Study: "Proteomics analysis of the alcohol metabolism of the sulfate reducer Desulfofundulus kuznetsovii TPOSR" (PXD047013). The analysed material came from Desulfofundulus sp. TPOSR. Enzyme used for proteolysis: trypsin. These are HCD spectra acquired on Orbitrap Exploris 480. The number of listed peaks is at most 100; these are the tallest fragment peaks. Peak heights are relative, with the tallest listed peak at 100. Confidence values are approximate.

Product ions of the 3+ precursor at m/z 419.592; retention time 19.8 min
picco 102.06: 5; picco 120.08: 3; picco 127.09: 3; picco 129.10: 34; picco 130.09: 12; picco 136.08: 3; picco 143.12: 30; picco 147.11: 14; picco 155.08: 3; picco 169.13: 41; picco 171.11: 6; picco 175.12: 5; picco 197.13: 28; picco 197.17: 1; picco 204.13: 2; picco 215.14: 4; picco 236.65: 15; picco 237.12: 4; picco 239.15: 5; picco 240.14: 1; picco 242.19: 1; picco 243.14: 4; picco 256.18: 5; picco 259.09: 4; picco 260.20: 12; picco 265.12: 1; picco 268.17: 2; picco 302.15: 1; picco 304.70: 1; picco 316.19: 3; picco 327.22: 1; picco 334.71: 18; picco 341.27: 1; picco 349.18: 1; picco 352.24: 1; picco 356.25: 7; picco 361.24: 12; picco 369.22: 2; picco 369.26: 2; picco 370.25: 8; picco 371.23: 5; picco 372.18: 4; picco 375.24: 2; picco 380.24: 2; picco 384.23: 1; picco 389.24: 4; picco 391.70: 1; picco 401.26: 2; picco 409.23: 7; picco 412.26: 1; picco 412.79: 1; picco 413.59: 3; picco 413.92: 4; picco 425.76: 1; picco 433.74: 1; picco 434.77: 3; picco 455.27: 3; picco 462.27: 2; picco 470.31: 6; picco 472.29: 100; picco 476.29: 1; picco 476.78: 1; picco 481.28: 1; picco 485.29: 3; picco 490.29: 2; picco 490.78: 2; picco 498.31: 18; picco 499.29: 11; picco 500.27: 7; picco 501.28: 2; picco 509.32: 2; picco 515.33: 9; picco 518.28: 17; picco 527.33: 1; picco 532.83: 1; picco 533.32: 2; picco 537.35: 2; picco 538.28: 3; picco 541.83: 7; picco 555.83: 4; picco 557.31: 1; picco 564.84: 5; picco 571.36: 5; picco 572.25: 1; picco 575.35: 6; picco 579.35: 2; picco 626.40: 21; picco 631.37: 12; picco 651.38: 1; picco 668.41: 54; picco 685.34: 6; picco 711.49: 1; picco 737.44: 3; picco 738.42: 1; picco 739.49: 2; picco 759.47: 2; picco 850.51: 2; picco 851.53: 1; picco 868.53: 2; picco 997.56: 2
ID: VRLEKLEELK
Confidence: 0.99
Next best: n/a
Modifications: none; Theoretical neutral mass: 1255.7500 Da; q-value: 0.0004; From protein: Lysine--tRNA ligase (lysS, A0A1M6JXT7); Location: 20-29; Precursor neutral mass: 1255.754 Da; Order taken from the database: none
Peak assignments: 147.11: y1, 260.20: y2, 389.24: y3, 518.28: y4, 631.37: y5, 316.19: y5^2, 759.47: y6, 380.24: y6^2, 579.35: y9^2, 256.18: b2, 369.26: b3, 498.31: b4, 626.40: b5, 739.49: b6, 370.25: b6^2, 868.53: b7, 434.77: b7^2, 997.56: b8, 499.29: b8^2, 555.83: b9^2, 129.10: y1-H2O, 130.09: y1-NH3, 242.19: y2-H2O, 371.23: y3-H2O, 500.27: y4-H2O, 239.15: b2-NH3, 352.24: b3-NH3, 481.28: b4-NH3, 304.70: b5-H2O^2, 361.24: b6-H2O^2, 850.51: b7-H2O, 425.76: b7-H2O^2, 490.29: b8-H2O^2, 341.27: a3, 470.31: a4, 711.49: a6, 413.59: parent-H2O^3, 413.92: parent-NH3^3, 372.18: int. LEE, 527.33: int. RLEK, 102.06: Imm-E, 490.78: b8-H2O^2+i
Likely also present: GIPVPVTR, charge 2, m/z 419.76; its peaks: 171.11: b2, 175.12: y1, 268.17: b3, 375.24: y3, 472.29: y4, 571.36: y5, 668.41: y6